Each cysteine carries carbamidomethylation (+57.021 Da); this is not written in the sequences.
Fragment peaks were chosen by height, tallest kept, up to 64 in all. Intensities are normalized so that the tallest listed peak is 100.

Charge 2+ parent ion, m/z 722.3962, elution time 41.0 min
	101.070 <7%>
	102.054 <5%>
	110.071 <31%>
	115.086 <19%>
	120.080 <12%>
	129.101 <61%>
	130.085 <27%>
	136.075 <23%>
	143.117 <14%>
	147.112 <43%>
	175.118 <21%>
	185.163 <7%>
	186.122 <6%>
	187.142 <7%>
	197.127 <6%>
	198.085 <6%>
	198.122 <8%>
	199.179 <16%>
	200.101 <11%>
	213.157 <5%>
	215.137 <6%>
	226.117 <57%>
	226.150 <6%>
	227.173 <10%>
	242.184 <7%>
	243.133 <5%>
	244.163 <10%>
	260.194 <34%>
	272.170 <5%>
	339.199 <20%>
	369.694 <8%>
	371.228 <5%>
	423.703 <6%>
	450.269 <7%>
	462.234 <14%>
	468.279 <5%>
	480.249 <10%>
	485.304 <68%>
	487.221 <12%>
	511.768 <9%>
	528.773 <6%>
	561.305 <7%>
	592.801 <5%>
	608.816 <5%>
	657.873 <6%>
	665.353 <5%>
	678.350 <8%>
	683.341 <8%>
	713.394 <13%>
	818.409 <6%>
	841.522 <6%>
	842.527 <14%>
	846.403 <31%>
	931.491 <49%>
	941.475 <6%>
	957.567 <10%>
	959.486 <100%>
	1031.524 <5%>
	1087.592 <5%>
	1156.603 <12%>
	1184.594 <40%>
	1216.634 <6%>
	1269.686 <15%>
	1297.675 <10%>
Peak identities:
101.070  immonium Q
102.054  a1
129.101  y1-H2O
130.085  y1-NH3
136.075  immonium Y
147.112  y1
197.127  int. PV
198.122  int. PQ-CO
226.117  int. PQ
242.184  y2-H2O
260.194  y2
339.199  int. IPQ
371.228  y3-NH3
423.703  b7 2+
468.279  y4-NH3
480.249  b8 2+
485.304  y4
487.221  b4
528.773  b9 2+
592.801  b10 2+
657.873  y11 2+
683.341  b6
713.394  parent-H2O 2+
818.409  a7
846.403  b7
931.491  a8
941.475  b8-H2O
957.567  y8
959.486  b8
1156.603  a10
1184.594  b10
1269.686  a11
1297.675  b11
Ranked matches:
* ESNRPVYIPQIK	90%
Elemental formula: C65H106N18O19
Calculated monoisotopic mass: 1442.7882 Da
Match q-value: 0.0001
Neutral mass: 1442.778 Da
Order taken from the database: S2-R4, P5-V6

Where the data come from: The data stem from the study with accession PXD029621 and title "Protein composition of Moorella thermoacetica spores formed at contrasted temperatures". Organism: Moorella thermoacetica ATCC 39073. Protein cleavage by trypsin. Peptides were fragmented with HCD and the spectra were recorded on Exactive Plus.